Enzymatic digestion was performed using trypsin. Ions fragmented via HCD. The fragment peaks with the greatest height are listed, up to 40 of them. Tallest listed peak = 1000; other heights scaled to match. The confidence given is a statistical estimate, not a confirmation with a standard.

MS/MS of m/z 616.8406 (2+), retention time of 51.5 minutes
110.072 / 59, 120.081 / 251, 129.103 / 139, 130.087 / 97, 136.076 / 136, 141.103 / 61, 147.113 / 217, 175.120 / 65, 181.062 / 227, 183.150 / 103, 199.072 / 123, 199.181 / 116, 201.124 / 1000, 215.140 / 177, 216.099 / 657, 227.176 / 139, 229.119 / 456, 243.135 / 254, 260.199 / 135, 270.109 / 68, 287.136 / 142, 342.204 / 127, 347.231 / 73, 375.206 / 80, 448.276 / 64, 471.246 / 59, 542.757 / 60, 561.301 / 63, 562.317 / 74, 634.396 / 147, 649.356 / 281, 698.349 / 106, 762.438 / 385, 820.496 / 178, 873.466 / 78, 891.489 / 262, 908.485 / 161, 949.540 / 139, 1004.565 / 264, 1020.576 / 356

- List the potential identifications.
  DILEISNTSLK, 0.99

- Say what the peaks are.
  y1-H2O at 129.103 | y1-NH3 at 130.087 | y1 at 147.113 | int IL-CO at 199.181 | a2 at 201.124 | int LE-CO at 215.140 | int NT at 216.099 | int IL at 227.176 | b2 at 229.119 | int LE at 243.135 | y2 at 260.199 | b3 at 342.204 | y3 at 347.231 | y4 at 448.276 | b4 at 471.246 | y5 at 562.317 | y6 at 649.356 | y7 at 762.438 | y8-H2O at 873.466 | y8 at 891.489 | y9 at 1004.565

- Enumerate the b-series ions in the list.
  b2, b3 and b4.